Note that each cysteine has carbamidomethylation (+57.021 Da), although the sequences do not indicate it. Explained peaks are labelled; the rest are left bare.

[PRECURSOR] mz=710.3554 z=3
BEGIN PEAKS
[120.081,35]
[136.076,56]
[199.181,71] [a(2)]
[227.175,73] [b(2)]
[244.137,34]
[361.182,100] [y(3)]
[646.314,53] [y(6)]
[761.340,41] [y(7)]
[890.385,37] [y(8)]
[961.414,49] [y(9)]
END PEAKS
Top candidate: ILLQGTPVAQM[+15.9949]AEDAVDGER - 90%
PTMs: oxidation on M11 | Calculated mass: 2128.0470 Da | Organism: Rattus norvegicus | Observed mass: 2128.044 Da | Residues the ladder does not order: L3-M11, A15-D17, G18-R20

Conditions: The sample was obtained from Rattus norvegicus. The study defines the protein composition of scent marks deposited by female rats and compares it with voided urine and clitoral gland extracts to identify the tissue origin of scent proteins. Samples come from Brown Norway and Wistar Han laboratory females and from wild-caught females, and were analysed by label-free quantitative proteomics. The sample: method: nanoLC-MS/MS, data-dependent acquisition, label-free. The sample was digested using trypsin.